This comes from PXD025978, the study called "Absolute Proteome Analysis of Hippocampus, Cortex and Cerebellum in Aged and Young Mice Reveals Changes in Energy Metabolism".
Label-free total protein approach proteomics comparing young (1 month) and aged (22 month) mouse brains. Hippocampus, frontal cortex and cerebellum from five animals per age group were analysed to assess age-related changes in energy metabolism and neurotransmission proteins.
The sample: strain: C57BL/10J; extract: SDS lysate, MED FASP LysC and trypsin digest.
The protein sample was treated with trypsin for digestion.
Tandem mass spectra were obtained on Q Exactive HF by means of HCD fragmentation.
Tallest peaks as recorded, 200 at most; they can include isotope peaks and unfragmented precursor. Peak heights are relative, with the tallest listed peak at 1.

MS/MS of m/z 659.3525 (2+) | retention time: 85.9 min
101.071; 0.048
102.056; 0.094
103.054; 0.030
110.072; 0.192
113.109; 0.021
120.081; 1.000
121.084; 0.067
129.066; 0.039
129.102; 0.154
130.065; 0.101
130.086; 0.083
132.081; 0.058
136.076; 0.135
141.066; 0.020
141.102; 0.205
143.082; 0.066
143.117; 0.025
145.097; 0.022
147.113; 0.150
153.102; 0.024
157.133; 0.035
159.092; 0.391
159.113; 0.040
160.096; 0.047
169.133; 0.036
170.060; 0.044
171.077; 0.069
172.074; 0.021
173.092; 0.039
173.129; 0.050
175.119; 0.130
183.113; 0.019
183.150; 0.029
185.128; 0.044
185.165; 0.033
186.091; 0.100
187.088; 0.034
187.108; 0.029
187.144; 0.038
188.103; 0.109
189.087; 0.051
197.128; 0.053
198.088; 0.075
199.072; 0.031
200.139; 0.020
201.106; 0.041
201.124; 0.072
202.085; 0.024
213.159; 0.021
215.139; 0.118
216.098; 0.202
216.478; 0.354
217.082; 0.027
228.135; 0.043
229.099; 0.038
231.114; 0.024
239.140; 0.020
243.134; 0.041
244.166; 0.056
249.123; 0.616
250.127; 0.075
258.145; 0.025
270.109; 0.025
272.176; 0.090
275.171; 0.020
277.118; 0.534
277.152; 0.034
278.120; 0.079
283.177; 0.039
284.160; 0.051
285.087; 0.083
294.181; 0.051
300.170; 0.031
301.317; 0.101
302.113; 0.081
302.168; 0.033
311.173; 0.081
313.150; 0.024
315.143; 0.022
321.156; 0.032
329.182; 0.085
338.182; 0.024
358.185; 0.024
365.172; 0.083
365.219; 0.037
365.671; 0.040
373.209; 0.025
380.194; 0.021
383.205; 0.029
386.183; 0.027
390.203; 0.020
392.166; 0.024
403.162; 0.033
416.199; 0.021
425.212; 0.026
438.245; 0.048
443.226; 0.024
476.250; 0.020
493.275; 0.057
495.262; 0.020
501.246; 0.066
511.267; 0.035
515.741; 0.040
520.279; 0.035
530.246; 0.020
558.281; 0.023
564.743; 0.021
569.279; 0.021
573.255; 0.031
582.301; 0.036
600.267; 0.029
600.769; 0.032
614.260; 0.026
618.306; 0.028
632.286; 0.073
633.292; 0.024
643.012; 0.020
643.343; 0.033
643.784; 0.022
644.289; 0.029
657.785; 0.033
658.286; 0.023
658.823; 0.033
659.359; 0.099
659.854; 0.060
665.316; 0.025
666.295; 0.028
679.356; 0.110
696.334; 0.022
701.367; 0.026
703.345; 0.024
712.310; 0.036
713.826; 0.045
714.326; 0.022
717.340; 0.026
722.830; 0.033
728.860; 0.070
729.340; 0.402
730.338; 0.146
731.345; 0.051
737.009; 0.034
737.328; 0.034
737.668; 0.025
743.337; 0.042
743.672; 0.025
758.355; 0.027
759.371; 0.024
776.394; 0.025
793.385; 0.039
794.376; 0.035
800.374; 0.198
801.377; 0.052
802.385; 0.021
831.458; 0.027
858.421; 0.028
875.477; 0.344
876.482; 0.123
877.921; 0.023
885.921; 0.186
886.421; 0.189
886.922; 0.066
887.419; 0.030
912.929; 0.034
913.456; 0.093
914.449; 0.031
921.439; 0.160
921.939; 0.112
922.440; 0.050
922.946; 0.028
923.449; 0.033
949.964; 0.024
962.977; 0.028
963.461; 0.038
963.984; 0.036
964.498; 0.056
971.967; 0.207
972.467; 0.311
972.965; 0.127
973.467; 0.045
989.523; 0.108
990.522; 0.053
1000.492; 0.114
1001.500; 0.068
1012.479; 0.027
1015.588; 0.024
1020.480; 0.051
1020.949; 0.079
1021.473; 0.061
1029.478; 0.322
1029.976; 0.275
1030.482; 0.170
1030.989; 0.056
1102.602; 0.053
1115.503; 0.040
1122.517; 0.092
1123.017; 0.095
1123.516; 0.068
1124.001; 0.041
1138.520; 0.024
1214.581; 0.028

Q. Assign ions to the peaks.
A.
147.113: y1
294.181: y2
365.219: y3
493.275: y4
679.356: y5
875.477: y7
438.245: y7^2+
989.523: y8
495.262: y8^2+
1102.602: y9
216.098: b2
329.182: b3
443.226: b4
129.102: y1-18
130.086: y1-17
277.152: y2-17
476.250: y4-17
198.088: b2-18
199.072: b2-17
311.173: b3-18
425.212: b4-18
188.103: a2
383.205: int. PVW
386.183: int. WQA
511.267: int. PVWQ
582.301: int. PVWQA
101.071: immonium Q
120.081: immonium F
159.092: immonium W
121.084: immonium F M+1
160.096: immonium W M+1
876.482: y7 M+1
990.522: y8 M+1

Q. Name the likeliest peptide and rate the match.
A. NTLNPVWQAFK (confidence 99%)
Likely also present: FEIWDTAGQERYHSLAPMYYR (4+, m/z 659.06): y1 175.119, b2 277.118, y2 338.182, b3 390.203, y3 501.246, y4 632.286, y5 729.340, y6 800.374, y7 913.456, y8 1000.492